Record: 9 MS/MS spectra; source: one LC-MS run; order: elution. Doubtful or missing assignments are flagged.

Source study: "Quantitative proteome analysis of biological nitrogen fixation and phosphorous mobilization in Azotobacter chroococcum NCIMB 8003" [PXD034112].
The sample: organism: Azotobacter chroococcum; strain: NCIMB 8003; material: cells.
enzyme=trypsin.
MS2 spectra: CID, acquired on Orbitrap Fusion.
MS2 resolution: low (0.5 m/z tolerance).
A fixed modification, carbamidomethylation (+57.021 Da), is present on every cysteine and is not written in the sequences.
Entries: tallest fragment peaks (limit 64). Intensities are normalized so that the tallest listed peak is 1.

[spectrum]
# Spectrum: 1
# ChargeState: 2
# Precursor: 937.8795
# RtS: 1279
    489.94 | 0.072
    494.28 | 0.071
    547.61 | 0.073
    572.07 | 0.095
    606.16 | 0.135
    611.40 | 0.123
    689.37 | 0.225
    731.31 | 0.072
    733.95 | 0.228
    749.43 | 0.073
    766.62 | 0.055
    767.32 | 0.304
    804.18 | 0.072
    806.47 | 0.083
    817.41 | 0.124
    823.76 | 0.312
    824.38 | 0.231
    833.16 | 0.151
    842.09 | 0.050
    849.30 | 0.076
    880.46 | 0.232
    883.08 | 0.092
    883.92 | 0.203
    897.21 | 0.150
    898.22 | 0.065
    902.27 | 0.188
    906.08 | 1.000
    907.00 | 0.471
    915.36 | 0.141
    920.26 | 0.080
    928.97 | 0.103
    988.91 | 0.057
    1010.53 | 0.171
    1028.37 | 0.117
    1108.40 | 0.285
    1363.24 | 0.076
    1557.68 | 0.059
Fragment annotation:
* 572.07 = b5-H2O
* 689.37 = b6
* 749.43 = y7-H2O
* 767.32 = y7
* 849.30 = b7
* 906.08 = b8
* 907.00 = b8 M+1
* 928.97 = p-H2O²⁺
* 1108.40 = b10
* 1557.68 = b14
Interpretation: SCREGVCGSDGM(+15.99)NMNGK, 55% or SCREGVCGSDGMNM(+15.99)NGK, 35%
Observed mass: 1873.744 Da

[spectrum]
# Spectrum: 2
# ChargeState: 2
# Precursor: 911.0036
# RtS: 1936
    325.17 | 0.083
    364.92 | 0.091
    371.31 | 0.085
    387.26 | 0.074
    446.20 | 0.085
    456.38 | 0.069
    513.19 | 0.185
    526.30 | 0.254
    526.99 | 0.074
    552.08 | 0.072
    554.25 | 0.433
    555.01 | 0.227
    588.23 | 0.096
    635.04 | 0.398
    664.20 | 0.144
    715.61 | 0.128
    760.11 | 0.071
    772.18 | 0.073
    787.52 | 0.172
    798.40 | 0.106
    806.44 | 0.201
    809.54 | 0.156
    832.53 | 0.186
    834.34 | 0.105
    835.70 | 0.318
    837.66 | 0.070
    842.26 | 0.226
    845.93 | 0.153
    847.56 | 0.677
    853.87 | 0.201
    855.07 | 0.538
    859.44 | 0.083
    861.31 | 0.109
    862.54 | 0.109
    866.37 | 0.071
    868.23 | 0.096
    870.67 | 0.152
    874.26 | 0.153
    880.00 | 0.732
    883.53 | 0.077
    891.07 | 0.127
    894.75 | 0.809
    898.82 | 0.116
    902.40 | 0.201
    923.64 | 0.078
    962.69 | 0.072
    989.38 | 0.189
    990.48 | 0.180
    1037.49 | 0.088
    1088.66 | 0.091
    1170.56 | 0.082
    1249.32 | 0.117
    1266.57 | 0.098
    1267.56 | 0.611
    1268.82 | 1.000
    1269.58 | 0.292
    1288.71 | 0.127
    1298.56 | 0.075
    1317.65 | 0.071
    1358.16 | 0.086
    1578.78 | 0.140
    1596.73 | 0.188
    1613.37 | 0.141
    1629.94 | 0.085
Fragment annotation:
* 387.26 = y3-NH3
* 526.30 = a5
* 554.25 = b5
* 798.40 = y14²⁺
* 832.53 = y7
* 861.31 = b8
* 989.38 = b9
* 1170.56 = y10
* 1267.56 = y11
* 1288.71 = b12
* 1578.78 = y14-NH3
Interpretation: KPTQVPPLQPTTEQEK, 90%
PTMs: none
Observed mass: 1819.993 Da

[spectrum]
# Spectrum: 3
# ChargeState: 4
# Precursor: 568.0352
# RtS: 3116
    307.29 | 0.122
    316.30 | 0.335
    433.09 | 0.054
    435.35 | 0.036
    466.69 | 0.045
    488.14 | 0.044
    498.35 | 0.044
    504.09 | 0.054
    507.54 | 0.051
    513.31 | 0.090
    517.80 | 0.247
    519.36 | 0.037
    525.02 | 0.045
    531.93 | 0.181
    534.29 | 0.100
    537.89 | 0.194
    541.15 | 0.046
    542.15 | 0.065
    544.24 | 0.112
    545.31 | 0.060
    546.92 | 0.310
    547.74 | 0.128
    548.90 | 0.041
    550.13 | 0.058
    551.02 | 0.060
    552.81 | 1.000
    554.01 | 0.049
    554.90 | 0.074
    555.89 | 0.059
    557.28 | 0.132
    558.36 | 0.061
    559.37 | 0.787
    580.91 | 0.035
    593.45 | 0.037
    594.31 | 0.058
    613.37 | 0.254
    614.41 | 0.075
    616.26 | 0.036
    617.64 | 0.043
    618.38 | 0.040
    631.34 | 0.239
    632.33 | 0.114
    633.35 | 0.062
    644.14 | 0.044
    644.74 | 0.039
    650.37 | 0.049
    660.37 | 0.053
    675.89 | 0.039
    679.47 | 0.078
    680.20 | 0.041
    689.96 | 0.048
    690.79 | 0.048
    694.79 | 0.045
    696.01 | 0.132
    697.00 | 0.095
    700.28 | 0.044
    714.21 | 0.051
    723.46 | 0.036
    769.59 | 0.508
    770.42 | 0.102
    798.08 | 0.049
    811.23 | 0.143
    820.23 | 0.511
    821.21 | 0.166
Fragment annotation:
* 316.30 = y5²⁺
* 435.35 = b4
* 534.29 = y4
* 546.92 = b14³⁺
* 631.34 = y5
* 632.33 = y5 M+1
* 679.47 = b6
* 696.01 = b12²⁺ or y17³⁺
* 769.59 = b13²⁺
* 820.23 = b14²⁺
Interpretation: AIHIEDEQAHVFFTPTEER, 99%
PTMs: none
Observed mass: 2268.112 Da

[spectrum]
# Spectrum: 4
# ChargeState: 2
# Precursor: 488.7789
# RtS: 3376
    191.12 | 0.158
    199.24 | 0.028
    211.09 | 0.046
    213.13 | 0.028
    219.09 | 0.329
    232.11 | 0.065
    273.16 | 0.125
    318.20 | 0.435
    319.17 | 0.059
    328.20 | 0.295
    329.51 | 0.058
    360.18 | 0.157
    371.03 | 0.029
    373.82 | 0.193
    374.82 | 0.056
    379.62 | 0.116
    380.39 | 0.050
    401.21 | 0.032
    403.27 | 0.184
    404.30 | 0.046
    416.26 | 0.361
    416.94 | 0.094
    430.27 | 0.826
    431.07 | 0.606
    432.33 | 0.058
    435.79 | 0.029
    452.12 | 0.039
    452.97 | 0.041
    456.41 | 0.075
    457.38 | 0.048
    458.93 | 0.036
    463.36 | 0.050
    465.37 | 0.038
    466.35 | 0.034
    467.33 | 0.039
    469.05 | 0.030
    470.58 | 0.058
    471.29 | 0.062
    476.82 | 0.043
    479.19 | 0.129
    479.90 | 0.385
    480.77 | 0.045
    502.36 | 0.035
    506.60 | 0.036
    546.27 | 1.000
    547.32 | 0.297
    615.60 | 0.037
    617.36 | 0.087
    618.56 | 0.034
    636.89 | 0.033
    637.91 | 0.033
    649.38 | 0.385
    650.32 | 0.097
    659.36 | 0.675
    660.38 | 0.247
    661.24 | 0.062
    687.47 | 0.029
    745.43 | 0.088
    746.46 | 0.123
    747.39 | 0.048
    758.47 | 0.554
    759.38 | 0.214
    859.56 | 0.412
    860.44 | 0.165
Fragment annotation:
* 191.12 = a2
* 219.09 = b2
* 232.11 = y2
* 318.20 = b3
* 360.18 = y3
* 379.62 = y6²⁺
* 403.27 = a4
* 479.90 = p-H2O²⁺
* 546.27 = y4
* 547.32 = y4 M+1
* 617.36 = b5
* 618.56 = b5 M+1
* 659.36 = y5
* 660.38 = y5 M+1
* 745.43 = b6
* 758.47 = y6
* 759.38 = y6 M+1
Interpretation: FAVIWQGR, 99%
PTMs: none
Observed mass: 975.543 Da

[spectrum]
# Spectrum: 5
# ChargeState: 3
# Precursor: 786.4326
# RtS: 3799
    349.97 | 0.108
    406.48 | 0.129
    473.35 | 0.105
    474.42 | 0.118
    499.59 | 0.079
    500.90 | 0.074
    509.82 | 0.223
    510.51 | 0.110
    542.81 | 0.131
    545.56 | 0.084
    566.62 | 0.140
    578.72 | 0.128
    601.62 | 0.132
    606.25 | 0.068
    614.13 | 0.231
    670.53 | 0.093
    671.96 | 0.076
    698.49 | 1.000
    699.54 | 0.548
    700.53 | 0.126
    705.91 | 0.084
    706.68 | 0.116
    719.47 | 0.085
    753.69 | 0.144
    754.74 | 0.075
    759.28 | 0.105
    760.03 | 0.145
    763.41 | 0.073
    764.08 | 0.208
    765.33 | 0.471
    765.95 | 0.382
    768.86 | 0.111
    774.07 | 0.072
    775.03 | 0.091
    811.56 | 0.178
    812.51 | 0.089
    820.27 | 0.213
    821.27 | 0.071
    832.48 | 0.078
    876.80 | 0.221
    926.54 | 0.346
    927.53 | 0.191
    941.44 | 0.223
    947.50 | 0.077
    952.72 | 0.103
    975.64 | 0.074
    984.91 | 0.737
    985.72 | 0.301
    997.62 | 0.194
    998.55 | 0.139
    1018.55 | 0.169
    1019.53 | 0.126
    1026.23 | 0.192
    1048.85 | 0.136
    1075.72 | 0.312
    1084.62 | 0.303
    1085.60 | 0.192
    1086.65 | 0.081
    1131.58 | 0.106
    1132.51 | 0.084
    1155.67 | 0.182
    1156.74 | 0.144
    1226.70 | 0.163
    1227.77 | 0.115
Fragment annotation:
* 349.97 = y7²⁺
* 406.48 = y8²⁺
* 473.35 = y5
* 474.42 = b8²⁺
* 499.59 = y10²⁺
* 509.82 = b9²⁺
* 542.81 = y11²⁺
* 606.25 = b5
* 614.13 = y13²⁺
* 670.53 = y14²⁺
* 671.96 = b13-H2O²⁺
* 698.49 = y7
* 699.54 = y7 M+1
* 705.91 = y15²⁺
* 719.47 = b6
* 763.41 = y16²⁺
* 774.07 = b15²⁺
* 811.56 = y8
* 812.51 = y8 M+1
* 820.27 = y17²⁺
* 832.48 = b7
* 876.80 = y18²⁺
* 926.54 = y9
* 927.53 = y9 M+1
* 947.50 = b8
* 975.64 = y20-H2O²⁺
* 984.91 = y20²⁺
* 997.62 = y10
* 998.55 = y10 M+1
* 1018.55 = b9
* 1019.53 = b9 M+1
* 1048.85 = y21²⁺
* 1084.62 = y11
* 1085.60 = y11 M+1
* 1131.58 = b10
* 1132.51 = b10 M+1
* 1155.67 = y12
* 1156.74 = y12 M+1
* 1226.70 = y13
* 1227.77 = y13 M+1
Interpretation: M(+15.99)NKSELIDAIAASADIPKAVAGR, 99%
PTMs: oxidation on M1
Observed mass: 2356.276 Da

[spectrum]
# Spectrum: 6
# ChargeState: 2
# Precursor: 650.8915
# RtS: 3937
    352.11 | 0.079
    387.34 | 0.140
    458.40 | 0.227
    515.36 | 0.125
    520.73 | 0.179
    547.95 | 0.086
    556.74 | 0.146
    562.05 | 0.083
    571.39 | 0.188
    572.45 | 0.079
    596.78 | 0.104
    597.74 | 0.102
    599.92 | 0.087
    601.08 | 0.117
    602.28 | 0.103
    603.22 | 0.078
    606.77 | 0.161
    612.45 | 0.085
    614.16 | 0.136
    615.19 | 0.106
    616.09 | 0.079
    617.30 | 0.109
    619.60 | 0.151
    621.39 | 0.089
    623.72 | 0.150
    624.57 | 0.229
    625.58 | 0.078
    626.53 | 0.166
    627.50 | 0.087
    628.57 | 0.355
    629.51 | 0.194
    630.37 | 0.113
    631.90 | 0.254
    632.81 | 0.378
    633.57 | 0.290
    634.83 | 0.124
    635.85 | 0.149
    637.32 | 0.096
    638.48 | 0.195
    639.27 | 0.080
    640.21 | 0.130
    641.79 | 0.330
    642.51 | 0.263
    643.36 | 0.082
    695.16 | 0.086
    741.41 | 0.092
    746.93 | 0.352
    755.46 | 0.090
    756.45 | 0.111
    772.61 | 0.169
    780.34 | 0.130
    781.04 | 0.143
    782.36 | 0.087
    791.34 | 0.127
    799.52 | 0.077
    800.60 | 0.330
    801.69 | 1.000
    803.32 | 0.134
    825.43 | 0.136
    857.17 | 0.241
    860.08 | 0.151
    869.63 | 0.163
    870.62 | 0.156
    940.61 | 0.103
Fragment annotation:
* 387.34 = y3
* 458.40 = y4
* 571.39 = y5
* 572.45 = y5 M+1
* 641.79 = p-H2O²⁺
* 755.46 = y7
* 825.43 = b9-H2O
* 869.63 = y8
* 940.61 = y9
Interpretation: STTAANLALALVR, 90%
PTMs: none
Observed mass: 1299.768 Da

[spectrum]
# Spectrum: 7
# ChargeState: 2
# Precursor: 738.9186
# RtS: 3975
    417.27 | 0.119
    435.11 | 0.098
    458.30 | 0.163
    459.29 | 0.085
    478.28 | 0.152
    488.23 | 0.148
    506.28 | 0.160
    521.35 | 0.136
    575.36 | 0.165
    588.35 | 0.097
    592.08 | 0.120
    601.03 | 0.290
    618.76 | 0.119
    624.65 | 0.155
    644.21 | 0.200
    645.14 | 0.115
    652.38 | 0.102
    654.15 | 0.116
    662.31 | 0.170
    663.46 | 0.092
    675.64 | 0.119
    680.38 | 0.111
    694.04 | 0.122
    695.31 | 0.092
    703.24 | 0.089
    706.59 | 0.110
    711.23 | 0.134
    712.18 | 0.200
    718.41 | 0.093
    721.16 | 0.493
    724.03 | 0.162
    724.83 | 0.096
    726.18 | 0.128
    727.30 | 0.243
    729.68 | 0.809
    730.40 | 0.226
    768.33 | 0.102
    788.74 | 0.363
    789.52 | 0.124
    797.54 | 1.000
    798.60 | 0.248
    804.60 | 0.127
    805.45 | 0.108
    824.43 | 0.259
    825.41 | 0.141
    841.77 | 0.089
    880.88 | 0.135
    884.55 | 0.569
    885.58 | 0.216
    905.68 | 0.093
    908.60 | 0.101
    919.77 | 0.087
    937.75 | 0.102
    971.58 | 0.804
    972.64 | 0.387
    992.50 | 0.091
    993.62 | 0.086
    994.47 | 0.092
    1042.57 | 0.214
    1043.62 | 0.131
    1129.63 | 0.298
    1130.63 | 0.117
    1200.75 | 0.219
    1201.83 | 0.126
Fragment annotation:
* 417.27 = b4-H2O
* 435.11 = b4
* 458.30 = y4
* 478.28 = a5
* 488.23 = b5-H2O
* 506.28 = b5
* 575.36 = b6-H2O
* 601.03 = y12²⁺
* 662.31 = b7-H2O
* 663.46 = b7-H2O M+1
* 680.38 = b7
* 729.68 = p-H2O²⁺
* 797.54 = y7
* 798.60 = y7 M+1
* 884.55 = y8
* 885.58 = y8 M+1
* 971.58 = y9
* 972.64 = y9 M+1
* 1042.57 = y10
* 1043.62 = y10 M+1
* 1129.63 = y11
* 1130.63 = y11 M+1
* 1200.75 = y12
* 1201.83 = y12 M+1
Interpretation: LYASASSPLEGLIR, 99%
PTMs: none
Observed mass: 1475.823 Da

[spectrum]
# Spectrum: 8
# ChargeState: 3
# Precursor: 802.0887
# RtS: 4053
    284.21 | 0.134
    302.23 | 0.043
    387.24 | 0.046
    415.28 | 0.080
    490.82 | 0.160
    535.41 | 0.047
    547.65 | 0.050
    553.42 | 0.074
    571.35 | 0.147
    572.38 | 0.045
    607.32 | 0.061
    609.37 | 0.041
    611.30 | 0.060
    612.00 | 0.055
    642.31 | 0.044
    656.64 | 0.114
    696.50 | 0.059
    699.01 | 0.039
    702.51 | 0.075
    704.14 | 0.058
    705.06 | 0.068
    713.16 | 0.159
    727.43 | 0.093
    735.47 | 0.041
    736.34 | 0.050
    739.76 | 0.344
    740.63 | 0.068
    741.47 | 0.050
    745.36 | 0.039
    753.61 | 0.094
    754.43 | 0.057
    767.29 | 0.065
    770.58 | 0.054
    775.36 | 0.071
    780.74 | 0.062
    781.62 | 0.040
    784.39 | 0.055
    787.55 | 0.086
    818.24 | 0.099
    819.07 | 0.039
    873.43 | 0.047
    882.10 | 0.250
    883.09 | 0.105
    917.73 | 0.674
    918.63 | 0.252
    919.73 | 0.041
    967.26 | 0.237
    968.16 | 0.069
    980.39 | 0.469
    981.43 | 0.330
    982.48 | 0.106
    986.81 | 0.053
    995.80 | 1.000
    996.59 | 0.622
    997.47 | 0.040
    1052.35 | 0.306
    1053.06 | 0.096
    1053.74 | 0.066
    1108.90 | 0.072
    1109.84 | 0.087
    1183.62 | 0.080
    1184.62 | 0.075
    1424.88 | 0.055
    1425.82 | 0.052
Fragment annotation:
* 284.21 = b3-H2O
* 302.23 = b3
* 387.24 = a4
* 415.28 = b4
* 490.82 = y8²⁺
* 553.42 = b6-H2O
* 571.35 = b6
* 572.38 = b6 M+1
* 607.32 = y5
* 611.30 = y10²⁺
* 642.31 = b7
* 656.64 = b13²⁺
* 696.50 = y12²⁺
* 713.16 = b14²⁺
* 736.34 = y6
* 739.76 = y20³⁺
* 753.61 = y13²⁺
* 818.24 = y14²⁺
* 882.10 = y15²⁺
* 917.73 = y16²⁺
* 967.26 = y17²⁺
* 980.39 = y8
* 981.43 = y8 M+1
* 995.80 = y18²⁺
* 1052.35 = y19²⁺
* 1183.62 = b12
* 1424.88 = b14
* 1425.82 = b14 M+1
Interpretation: STLLGVAQENGIKIPFECQDGK, 99%
PTMs: only the fixed ones
Observed mass: 2403.244 Da

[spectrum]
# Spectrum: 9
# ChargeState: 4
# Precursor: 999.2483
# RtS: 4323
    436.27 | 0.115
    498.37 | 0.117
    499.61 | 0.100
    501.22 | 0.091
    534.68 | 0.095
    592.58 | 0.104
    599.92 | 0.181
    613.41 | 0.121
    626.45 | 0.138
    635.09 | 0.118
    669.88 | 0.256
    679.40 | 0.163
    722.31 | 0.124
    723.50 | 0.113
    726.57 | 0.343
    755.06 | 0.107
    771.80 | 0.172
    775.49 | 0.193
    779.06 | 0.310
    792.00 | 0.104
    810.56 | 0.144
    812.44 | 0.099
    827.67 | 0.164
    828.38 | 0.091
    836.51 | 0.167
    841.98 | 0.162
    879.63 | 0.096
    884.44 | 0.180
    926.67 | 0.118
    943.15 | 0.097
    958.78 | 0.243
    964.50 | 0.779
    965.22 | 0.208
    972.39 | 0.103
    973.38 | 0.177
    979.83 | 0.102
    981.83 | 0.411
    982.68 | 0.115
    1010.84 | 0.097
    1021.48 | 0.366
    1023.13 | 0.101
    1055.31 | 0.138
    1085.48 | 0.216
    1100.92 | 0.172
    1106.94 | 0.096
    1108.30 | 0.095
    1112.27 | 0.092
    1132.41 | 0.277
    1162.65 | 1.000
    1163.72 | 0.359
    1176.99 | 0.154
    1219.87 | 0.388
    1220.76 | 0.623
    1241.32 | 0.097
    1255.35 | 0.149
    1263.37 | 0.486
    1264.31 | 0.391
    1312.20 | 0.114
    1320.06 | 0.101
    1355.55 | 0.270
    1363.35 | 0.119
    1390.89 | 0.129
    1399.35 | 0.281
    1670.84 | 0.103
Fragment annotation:
* 599.92 = b12²⁺
* 626.45 = y11²⁺ or b13-H2O²⁺
* 755.06 = y13²⁺
* 775.49 = y21³⁺
* 779.06 = b16²⁺
* 972.39 = b10
* 1021.48 = y19²⁺
* 1085.48 = b11
* 1162.65 = y21²⁺
* 1219.87 = y22²⁺
* 1263.37 = y23²⁺
* 1320.06 = y24²⁺
* 1363.35 = y25²⁺ or b27-H2O²⁺
* 1670.84 = b17
Interpretation: AQEDKSNAGALIASLSNPWGDTTSAEQSSTGYKAVWPR, 90%
PTMs: none
Observed mass: 3992.964 Da